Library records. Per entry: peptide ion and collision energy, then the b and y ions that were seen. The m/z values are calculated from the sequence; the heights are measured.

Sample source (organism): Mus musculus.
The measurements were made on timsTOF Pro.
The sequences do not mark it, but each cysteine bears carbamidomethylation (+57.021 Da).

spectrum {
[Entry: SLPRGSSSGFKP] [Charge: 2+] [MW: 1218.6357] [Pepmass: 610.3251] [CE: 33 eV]
M/Z | rel_int | assignment
:--- | :--- | :---
535.287 | 0.800 | y5
598.331 | 0.281 | b6
685.363 | 0.356 | b7
766.373 | 0.275 | y8
772.395 | 0.394 | b8
829.416 | 0.394 | b9
976.485 | 1.000 | b10
1019.527 | 0.062 | y10
1104.580 | 0.244 | b11
}

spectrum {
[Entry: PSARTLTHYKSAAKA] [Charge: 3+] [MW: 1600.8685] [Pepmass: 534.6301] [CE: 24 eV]
M/Z | rel_int | assignment
:--- | :--- | :---
360.224 | 0.682 | y4
364.208 | 0.468 | b7²⁺
412.230 | 0.358 | b4
432.738 | 0.179 | b8²⁺
438.240 | 0.478 | y8²⁺
447.256 | 0.478 | y5
488.764 | 0.279 | y9²⁺
513.278 | 0.179 | b5
514.270 | 0.478 | b9²⁺
575.351 | 0.403 | y6
578.317 | 0.518 | b10²⁺
621.833 | 0.363 | b11²⁺
626.362 | 0.363 | b6
657.352 | 0.254 | b12²⁺
673.881 | 0.438 | y12²⁺
692.870 | 1.000 | b13²⁺
709.399 | 0.244 | y13²⁺
727.410 | 0.289 | b7
738.414 | 0.403 | y7
752.915 | 0.279 | y14²⁺
864.469 | 0.289 | b8
1027.532 | 0.045 | b9
}

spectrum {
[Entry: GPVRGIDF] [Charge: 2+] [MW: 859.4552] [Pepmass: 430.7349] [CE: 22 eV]
M/Z | rel_int | assignment
:--- | :--- | :---
410.251 | 0.187 | b4
467.272 | 0.388 | b5
580.357 | 0.489 | b6
607.320 | 0.336 | y5
695.383 | 1.000 | b7
706.388 | 0.468 | y6
}

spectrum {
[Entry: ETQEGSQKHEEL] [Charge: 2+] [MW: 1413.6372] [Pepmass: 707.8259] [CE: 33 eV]
M/Z | rel_int | assignment
:--- | :--- | :---
359.156 | 0.553 | b3
390.187 | 0.541 | y3
488.199 | 0.529 | b4
527.246 | 0.788 | y4
655.341 | 0.447 | y5
760.311 | 0.365 | b7
783.400 | 0.506 | y6
870.432 | 1.000 | y7
888.406 | 0.729 | b8
927.453 | 0.600 | y8
1025.465 | 0.294 | b9
1056.496 | 0.612 | y9
}

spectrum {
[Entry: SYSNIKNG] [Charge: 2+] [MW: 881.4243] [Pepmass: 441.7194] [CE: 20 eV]
M/Z | rel_int | assignment
:--- | :--- | :---
318.177 | 0.360 | y3
338.135 | 0.217 | b3
431.261 | 0.276 | y4
452.178 | 0.301 | b4
545.304 | 0.443 | y5
565.262 | 0.374 | b5
632.336 | 1.000 | y6
693.357 | 0.044 | b6
795.400 | 0.187 | y7
807.400 | 0.281 | b7
}

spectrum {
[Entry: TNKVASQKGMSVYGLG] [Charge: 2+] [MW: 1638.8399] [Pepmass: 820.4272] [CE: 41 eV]
M/Z | rel_int | assignment
:--- | :--- | :---
344.193 | 0.274 | b3
409.208 | 0.988 | y4
443.261 | 0.738 | b4
508.277 | 1.000 | y5
514.298 | 0.976 | b5
595.309 | 0.595 | y6
601.330 | 0.357 | b6
726.349 | 0.964 | y7
729.389 | 0.560 | b7
911.466 | 0.226 | y9
914.505 | 0.869 | b9
}

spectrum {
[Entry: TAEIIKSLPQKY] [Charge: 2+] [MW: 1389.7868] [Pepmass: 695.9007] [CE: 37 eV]
M/Z | rel_int | assignment
:--- | :--- | :---
302.135 | 0.562 | b3
310.176 | 0.338 | y2
415.219 | 0.485 | b4
438.235 | 0.446 | y3
528.303 | 0.477 | b5
535.287 | 1.000 | y4
648.372 | 0.723 | y5
735.404 | 0.346 | y6
743.430 | 0.508 | b7
856.514 | 0.446 | b8
863.499 | 0.677 | y7
953.567 | 0.300 | b9
976.583 | 0.100 | y8
1081.625 | 0.285 | b10
1089.667 | 0.584 | y9
}

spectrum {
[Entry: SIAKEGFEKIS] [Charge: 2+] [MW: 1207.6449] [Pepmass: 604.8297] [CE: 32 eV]
M/Z | rel_int | assignment
:--- | :--- | :---
347.229 | 0.427 | y3
400.255 | 1.000 | b4
476.271 | 0.563 | y4
529.298 | 0.527 | b5
586.320 | 0.664 | b6
680.361 | 0.436 | y6
733.388 | 0.518 | b7
809.404 | 0.927 | y7
862.430 | 0.491 | b8
937.499 | 0.800 | y8
990.525 | 0.618 | b9
1008.536 | 0.436 | y9
}

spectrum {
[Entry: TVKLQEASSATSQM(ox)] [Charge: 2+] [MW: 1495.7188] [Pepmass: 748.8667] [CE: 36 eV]
M/Z | rel_int | assignment
:--- | :--- | :---
381.144 | 0.850 | y3
442.302 | 0.375 | b4
482.192 | 0.575 | y4
553.229 | 0.700 | y5
570.361 | 0.800 | b5
640.261 | 1.000 | y6
699.404 | 0.675 | b6
727.293 | 0.812 | y7
770.441 | 0.900 | b7
798.330 | 0.450 | y8
857.473 | 0.550 | b8
927.372 | 0.262 | y9
944.505 | 0.775 | b9
1015.542 | 0.425 | b10
1055.431 | 0.750 | y10
}

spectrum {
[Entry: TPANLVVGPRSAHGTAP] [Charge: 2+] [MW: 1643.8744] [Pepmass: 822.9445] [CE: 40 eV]
M/Z | rel_int | assignment
:--- | :--- | :---
345.177 | 1.000 | y4
384.188 | 0.718 | b4
482.236 | 0.949 | y5
497.272 | 0.244 | b5
596.340 | 0.667 | b6
695.409 | 0.461 | b7
752.430 | 0.744 | b8
893.459 | 0.615 | y9
950.480 | 0.859 | y10
1049.549 | 0.654 | y11
}

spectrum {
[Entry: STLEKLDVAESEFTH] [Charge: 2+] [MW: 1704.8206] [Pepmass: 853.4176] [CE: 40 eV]
M/Z | rel_int | assignment
:--- | :--- | :---
302.171 | 1.000 | b3
431.214 | 0.286 | b4
620.267 | 1.000 | y5
672.393 | 0.889 | b6
749.310 | 0.143 | y6
787.420 | 0.905 | b7
820.347 | 0.873 | y7
886.488 | 0.667 | b8
957.525 | 0.381 | b9
1034.443 | 0.698 | y9
}

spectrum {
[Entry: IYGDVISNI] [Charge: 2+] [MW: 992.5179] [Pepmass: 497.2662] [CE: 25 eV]
M/Z | rel_int | assignment
:--- | :--- | :---
333.177 | 0.250 | y3
334.176 | 0.508 | b3
446.261 | 0.341 | y4
449.203 | 0.386 | b4
548.271 | 1.000 | b5
661.356 | 0.439 | b6
717.378 | 0.447 | y7
748.388 | 0.280 | b7
862.430 | 0.068 | b8
880.441 | 0.242 | y8
}

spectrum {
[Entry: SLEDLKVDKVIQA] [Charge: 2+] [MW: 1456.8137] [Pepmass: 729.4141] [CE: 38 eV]
M/Z | rel_int | assignment
:--- | :--- | :---
330.166 | 0.247 | b3
331.198 | 0.906 | y3
445.193 | 1.000 | b4
558.277 | 0.141 | b5
558.361 | 0.329 | y5
686.372 | 0.859 | b6
772.456 | 0.800 | y7
785.440 | 0.917 | b7
900.467 | 0.529 | b8
900.551 | 0.471 | y8
1013.635 | 0.741 | y9
1028.562 | 0.318 | b9
}

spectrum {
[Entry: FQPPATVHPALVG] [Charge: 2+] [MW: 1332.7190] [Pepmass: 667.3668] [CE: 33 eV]
M/Z | rel_int | assignment
:--- | :--- | :---
456.282 | 0.112 | y5
541.277 | 1.000 | b5
593.341 | 0.825 | y6
793.457 | 0.650 | y8
961.547 | 0.450 | y10
1046.542 | 0.275 | b10
1058.599 | 0.712 | y11
}